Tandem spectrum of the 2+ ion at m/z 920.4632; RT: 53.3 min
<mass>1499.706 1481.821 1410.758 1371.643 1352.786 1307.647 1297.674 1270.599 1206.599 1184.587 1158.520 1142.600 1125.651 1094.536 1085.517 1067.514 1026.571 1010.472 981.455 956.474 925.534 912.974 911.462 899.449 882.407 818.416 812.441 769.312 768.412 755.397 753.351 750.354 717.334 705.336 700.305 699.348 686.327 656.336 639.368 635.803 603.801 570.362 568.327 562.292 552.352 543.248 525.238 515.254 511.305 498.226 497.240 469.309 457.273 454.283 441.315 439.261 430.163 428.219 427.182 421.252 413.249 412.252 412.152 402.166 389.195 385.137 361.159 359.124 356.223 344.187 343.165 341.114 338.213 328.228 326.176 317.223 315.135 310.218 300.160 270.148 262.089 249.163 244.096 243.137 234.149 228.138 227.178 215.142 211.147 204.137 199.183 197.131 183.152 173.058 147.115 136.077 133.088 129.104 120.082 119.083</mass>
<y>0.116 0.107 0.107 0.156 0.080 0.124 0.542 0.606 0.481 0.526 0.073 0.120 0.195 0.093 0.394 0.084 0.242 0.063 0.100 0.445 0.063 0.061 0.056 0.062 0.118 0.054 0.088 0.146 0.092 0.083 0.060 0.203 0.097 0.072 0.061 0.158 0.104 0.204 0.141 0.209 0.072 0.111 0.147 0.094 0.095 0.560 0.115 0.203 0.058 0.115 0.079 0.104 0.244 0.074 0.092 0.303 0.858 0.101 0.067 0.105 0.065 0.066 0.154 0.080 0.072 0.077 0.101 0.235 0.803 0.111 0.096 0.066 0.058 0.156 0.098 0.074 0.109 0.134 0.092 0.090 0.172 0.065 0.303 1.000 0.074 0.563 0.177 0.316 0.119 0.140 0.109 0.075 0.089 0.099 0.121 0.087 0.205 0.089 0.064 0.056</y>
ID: DGADAIIVEGMEAGGHIGK (near certain)
Elemental formula: C77H126N22O28S | Theoretical neutral mass: 1838.8833 Da | Error: +15.5 ppm | Explained intensity: 37% | Bond coverage: 17 of 18 | From protein: Probable nitronate monooxygenase (fabK, A0A2R8A060) | Location: 129-147
Peak annotations: y1 (147.115); y2 (204.137); y3 (317.223); y4 (454.283); y5 (511.305); y6 (568.327); y7 (639.368); y8 (768.412); y9 (899.449); y10 (956.474); y11 (1085.517); y12 (1184.587); y13 (1297.674); y14 (1410.758); b2 (173.058); b3 (244.096); b4 (359.124); b5 (430.163); b6 (543.248); b7 (656.336); b8 (755.397); y1-H2O (129.104); y11-H2O (1067.514); b4-H2O (341.114); b5-H2O (412.152); b6-H2O (525.238); b16-H2O²⁺ (753.351); a5 (402.166); a6 (515.254); parent-H2O²⁺ (911.462); int(DAI) (300.160); int(GADA) (315.135)
Another precursor seems to contribute: IELLTPYQINM[+15.9949]DM[+15.9949]VK (2+, m/z 920.48): b2 (243.137); b3 (356.223); b4 (469.309); y8 (1010.472); y10 (1270.599); y11 (1371.643)

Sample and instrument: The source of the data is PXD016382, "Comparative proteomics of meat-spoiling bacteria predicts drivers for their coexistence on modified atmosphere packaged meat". The sample: material: bacterial cells; medium: meat simulation medium; time: exponential growth phase. Protein digestion was performed with trypsin. Fragmentation was carried out by HCD, with Q Exactive HF-X as the instrument.